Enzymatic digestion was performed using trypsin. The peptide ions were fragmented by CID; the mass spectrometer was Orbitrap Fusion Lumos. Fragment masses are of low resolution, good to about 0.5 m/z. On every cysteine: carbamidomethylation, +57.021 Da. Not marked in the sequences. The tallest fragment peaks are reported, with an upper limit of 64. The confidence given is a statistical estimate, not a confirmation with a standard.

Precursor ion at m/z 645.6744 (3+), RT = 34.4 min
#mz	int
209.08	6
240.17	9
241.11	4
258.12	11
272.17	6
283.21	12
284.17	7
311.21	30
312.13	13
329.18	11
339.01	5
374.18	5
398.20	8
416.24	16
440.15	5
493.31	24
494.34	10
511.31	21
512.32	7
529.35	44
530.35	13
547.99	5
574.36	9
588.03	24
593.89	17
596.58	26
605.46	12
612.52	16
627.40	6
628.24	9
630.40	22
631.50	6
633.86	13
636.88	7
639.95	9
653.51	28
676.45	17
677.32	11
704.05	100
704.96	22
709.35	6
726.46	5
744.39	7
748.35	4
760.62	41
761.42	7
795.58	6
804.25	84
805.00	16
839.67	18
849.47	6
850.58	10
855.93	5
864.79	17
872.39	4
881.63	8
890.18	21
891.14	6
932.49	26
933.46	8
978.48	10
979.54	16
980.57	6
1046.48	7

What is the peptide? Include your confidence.
#1 GVTASLTNPGGIGTNHSVPR (prob. 99%)

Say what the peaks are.
mz,ion
240.17,b(3)-H2O+
258.12,b(3)+
272.17,y(2)+
311.21,b(4)-H2O+
329.18,b(4)+
416.24,b(5)+
511.31,b(6)-H2O+
512.32,b(6)-H2O+ 13C
529.35,b(6)+
530.35,b(6)+ 13C
547.99,y(11)++
593.89,y(18)+++
596.58,y(12)++
630.40,b(7)+
631.50,b(7)+ 13C
639.95,p-H2O+++
653.51,y(13)++
704.05,y(14)++
709.35,y(6)+
726.46,b(8)-H2O+
744.39,b(8)+
760.62,y(15)++
804.25,y(16)++
839.67,y(17)++
849.47,y(8)-H2O+
890.18,y(18)++

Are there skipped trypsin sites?
Missed sites: 0.

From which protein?
Alpha-ketoglutarate decarboxylase (kgd, U1F1W3), residues 288 to 307.

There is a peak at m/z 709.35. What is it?
m/z 709.35 represents y(6)+, namely the last 6 residues (NHSVPR), charge 1+.

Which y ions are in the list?
y2, y6, y11, y12, y13, y14, y15, y16, y17 and y18.